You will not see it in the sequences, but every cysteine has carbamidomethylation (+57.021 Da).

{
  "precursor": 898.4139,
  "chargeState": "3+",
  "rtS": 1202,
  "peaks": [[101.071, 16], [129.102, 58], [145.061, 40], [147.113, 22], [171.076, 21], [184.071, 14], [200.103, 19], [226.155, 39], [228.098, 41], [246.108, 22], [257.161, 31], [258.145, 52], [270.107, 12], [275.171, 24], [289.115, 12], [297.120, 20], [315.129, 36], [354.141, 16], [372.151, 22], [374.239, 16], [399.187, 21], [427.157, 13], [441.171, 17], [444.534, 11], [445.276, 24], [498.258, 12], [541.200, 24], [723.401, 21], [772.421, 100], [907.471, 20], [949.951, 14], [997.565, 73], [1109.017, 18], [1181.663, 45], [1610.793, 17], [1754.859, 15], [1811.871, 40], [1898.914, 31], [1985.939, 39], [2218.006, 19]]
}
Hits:
1. SGTSGSGSSSSGGSGGSGGNPSPKPTEAVQK (confidence 99%)
Modifications: none
Intensity explained: 79%
Cleavages seen: 15 of 30
Order taken from the database: S1-G2, S4-S6, G7-S9, G13-S14, G15-N20, P21-S22, P23-K24, P25-E27
Peak identities:
m/z 101.071: imm Q
m/z 129.102: y1-H2O
m/z 145.061: b2
m/z 147.113: y1
m/z 226.155: internal PK
m/z 228.098: b3-H2O
m/z 246.108: b3
m/z 257.161: y2-H2O
m/z 258.145: y2-NH3
m/z 275.171: y2
m/z 289.115: internal SGSG
m/z 315.129: b4-H2O
m/z 372.151: b5-H2O
m/z 374.239: y3
m/z 399.187: internal PTEA
m/z 445.276: y4
m/z 498.258: internal PTEAV
m/z 772.421: y7
m/z 949.951: y21++
m/z 997.565: y9
m/z 1109.017: y25++
m/z 1181.663: y11
m/z 1610.793: y17
m/z 1754.859: y19
m/z 1811.871: y20
m/z 1898.914: y21
m/z 1985.939: y22

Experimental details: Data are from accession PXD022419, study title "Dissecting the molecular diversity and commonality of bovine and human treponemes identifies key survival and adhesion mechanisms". Conditions of this sample: material: cell pellet. Proteolytic enzyme: trypsin. Recorded on Q Exactive.